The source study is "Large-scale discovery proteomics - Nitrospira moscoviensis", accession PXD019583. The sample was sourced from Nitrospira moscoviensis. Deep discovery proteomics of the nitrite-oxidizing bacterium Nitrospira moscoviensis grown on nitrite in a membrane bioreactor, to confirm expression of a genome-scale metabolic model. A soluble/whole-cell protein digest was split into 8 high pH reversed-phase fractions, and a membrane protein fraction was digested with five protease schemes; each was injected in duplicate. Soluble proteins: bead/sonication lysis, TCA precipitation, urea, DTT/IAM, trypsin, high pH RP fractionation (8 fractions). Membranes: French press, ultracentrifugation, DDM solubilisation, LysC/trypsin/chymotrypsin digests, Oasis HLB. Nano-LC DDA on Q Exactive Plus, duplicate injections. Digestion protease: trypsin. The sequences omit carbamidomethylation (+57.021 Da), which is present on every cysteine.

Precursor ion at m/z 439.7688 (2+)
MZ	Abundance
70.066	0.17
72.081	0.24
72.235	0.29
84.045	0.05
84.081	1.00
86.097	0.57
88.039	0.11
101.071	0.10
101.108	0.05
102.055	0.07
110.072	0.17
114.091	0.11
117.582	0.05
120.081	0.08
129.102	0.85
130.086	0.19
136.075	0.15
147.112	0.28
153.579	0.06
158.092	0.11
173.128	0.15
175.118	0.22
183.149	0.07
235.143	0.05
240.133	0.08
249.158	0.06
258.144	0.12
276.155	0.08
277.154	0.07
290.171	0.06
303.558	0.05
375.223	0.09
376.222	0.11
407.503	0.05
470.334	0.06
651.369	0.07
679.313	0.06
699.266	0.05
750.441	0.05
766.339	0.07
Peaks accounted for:
y1 +K 147.11
y2 +E 276.16
y3 +V 375.22
y5 +IY 651.37
y6 +V 750.44
y1-H2O 129.10
y1-NH3 130.09
y2-H2O 258.14
a1 101.11
internal-VIY 376.22
V immonium 72.08
E-H2O immonium 84.05
K-NH3 immonium 84.08
L/I immonium 86.10
E immonium 102.06
Y immonium 136.08
Top hit: KVIYVEK
Confidence in the match: 0.99
Mods: none
Elemental formula: C42H71N9O11
Calculated monoisotopic mass: 877.5273 Da
Precursor mass error: -4.8 ppm
Intensity explained: 63%
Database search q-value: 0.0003
Source protein: Leucine--tRNA ligase (leuS, A0A0K2GJ43)
Protein positions: 798-804
Taxon: Nitrospira moscoviensis
Observed mass: 877.523 Da